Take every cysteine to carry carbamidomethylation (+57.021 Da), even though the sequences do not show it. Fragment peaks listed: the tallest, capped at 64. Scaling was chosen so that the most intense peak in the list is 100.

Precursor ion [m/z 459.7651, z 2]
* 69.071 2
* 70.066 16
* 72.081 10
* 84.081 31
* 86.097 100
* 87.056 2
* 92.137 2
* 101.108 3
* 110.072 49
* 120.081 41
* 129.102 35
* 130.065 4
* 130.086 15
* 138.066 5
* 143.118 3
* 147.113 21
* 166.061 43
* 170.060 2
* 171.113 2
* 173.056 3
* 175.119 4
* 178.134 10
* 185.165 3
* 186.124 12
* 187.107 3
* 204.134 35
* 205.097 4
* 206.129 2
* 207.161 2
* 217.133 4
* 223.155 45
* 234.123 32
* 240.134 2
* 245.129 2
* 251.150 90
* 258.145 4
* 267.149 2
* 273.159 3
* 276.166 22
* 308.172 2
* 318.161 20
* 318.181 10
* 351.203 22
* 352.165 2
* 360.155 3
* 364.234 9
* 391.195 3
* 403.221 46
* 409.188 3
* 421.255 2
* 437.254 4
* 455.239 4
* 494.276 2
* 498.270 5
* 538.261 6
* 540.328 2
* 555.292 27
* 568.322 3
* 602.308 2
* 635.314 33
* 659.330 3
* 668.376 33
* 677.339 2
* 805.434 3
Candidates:
1) LHIGFFGK (very strong, 99%)
Modified residues: none
Calculated monoisotopic mass: 917.5123 Da
Cleavages seen: 7 of 7
From protein: Small GTP-binding protein (Cthe_0042, A3DBF4)
Protein's organism: Acetivibrio thermocellus
Measured neutral mass: 917.516 Da
Stretches of unproven order: none
Interpreted peaks: 86.097 (imm(L/I)) | 251.150 (b2) | 110.072 (imm(H)) | 403.221 (y7^2) | 223.155 (a2) | 120.081 (imm(F)) | 129.102 (y1-H2O) | 204.134 (y2) | 668.376 (y6) | 84.081 (imm(K-NH3)) | 555.292 (y5) | 351.203 (y3) | 147.113 (y1) | 130.086 (y1-NH3) | 186.124 (y2-H2O) | 318.181 (IGF internal) | 364.234 (b3) | 538.261 (y5-NH3) | 498.270 (y4) | 205.097 (GF internal) | 455.239 (HIGF internal) | 805.434 (y7) | 101.108 (imm(K)) | 568.322 (b5) | 409.188 (GFFG internal) | 187.107 (y2-NH3) | 143.118 (IG-CO internal) | 171.113 (IG internal) | 540.328 (a5) | 352.165 (GFF internal) | 421.255 (b4) | 308.172 (HIG internal)

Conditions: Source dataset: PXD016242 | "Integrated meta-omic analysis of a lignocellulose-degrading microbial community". Recorded for this sample: organism: SEM1b microbial consortium (Ruminiclostridium thermocellum, Coprothermobacter proteolyticus, Methanothermobacter thermautotrophicus and others); material: cells from culture; medium: spruce cellulose medium; time: 23 h. The sample was digested using trypsin. Tandem mass spectra were obtained on Q Exactive by means of HCD fragmentation.